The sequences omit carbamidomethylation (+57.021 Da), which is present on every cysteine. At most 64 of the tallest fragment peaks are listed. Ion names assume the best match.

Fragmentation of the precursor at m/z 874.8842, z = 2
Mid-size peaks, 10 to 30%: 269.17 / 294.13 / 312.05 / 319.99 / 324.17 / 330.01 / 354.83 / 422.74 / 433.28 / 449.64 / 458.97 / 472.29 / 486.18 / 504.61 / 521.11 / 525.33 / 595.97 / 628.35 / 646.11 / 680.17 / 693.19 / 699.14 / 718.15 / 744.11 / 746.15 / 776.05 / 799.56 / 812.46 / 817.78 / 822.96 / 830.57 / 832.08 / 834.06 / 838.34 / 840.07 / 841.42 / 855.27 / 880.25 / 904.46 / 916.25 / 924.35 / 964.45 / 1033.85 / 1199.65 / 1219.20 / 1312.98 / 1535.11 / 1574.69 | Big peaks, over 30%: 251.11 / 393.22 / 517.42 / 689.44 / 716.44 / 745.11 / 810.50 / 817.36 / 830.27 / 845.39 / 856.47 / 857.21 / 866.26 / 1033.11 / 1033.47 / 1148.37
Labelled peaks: y3+ +EER 433.28 | y6+ +GQA 689.44 | y7+ +Q 817.36 | y8+ +S 904.46 | y9+ +E 1033.47 | y9++ 517.42 | y10+ +D 1148.37 | y12++ +AA 646.11 | b4+ 330.01 | b8+ 716.44 | b9+ +E 845.39 | b16+ 1574.69 | y4-H2O+ 486.18 | b4-H2O+ 312.05 | precursor-H2O++ 866.26
Top candidate: SKGGEAADESQGQAEER
Conf.: near certain, 99%
Could also be: n/a
Modifications: none | Backbone bonds with an ion: 9 of 16 | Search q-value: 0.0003 | Observed mass: 1747.754 Da

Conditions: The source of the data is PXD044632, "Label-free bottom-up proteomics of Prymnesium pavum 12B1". The sample was prepared from Prymnesium parvum. The sample: strain: 12B1; material: lyophilized cell pellet; extract: tryptic peptides (urea/SDS lysate). Digestion of the proteins employed trypsin. Which instrument and fragmentation? Orbitrap Fusion and CID. Fragments were measured at unit resolution, so match them within 0.5 m/z.